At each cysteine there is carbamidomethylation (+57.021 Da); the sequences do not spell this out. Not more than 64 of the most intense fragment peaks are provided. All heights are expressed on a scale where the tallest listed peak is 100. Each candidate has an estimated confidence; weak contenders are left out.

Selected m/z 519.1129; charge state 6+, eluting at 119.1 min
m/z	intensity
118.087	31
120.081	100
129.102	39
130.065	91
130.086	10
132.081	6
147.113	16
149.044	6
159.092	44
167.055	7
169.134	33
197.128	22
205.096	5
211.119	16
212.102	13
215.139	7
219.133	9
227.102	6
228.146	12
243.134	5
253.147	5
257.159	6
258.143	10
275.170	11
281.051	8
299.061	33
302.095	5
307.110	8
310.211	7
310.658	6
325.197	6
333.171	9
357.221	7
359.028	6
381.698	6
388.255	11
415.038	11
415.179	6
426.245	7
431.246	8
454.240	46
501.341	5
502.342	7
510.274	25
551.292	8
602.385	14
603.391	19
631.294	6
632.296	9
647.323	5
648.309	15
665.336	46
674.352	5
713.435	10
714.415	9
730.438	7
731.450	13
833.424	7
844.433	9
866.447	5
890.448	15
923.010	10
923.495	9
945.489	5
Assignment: ARPEPNPVIEGDLKPAKHGTRFFFWTV, 90%
Modifications: none
Molecular formula: C146H217N39O37
Calculated monoisotopic mass: 3108.6298 Da
Error: +1.3 ppm
Bonds covered: 8 of 26
From protein: NADH dehydrogenase [ubiquinone] 1 alpha subcomplex subunit 8 (Ndufa8, Q9DCJ5)
Position in protein: 146-172
Measured neutral mass: 3108.634 Da
Residues the ladder does not order: A1-R2, V8-W25
Explained peaks:
118.087	31	y1
120.081	100	imm. F
129.102	39	unknown
130.065	91	unknown
130.086	10	unknown
132.081	6	unknown
147.113	16	unknown
149.044	6	unknown
159.092	44	imm. W
167.055	7	unknown
169.134	33	unknown
197.128	22	unknown
205.096	5	unknown
211.119	16	b2-NH3
212.102	13	unknown
215.139	7	unknown
219.133	9	y2
227.102	6	unknown
228.146	12	b2
243.134	5	unknown
253.147	5	unknown
257.159	6	unknown
258.143	10	unknown
275.170	11	unknown
281.051	8	unknown
299.061	33	unknown
302.095	5	unknown
307.110	8	unknown
310.211	7	internal PVI
310.658	6	unknown
325.197	6	b3
333.171	9	b6(2+)
357.221	7	unknown
359.028	6	unknown
381.698	6	b7(2+)
388.255	11	unknown
415.038	11	unknown
415.179	6	internal IEGD
426.245	7	a4
431.246	8	unknown
454.240	46	b4
501.341	5	unknown
502.342	7	unknown
510.274	25	unknown
551.292	8	b5
602.385	14	unknown
603.391	19	unknown
631.294	6	unknown
632.296	9	unknown
647.323	5	b6-H2O
648.309	15	b6-NH3
665.336	46	b6
674.352	5	unknown
713.435	10	unknown
714.415	9	unknown
730.438	7	unknown
731.450	13	unknown
833.424	7	unknown
844.433	9	b8-NH3
866.447	5	unknown
890.448	15	unknown
923.010	10	unknown
923.495	9	unknown
945.489	5	unknown

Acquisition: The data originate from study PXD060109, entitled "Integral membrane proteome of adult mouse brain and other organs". The sample analysed here came from Mus musculus. The sample: genotype: wild type; material: heart; extract: integral membrane fraction (carbonate-extracted); time: adult. enzyme=trypsin.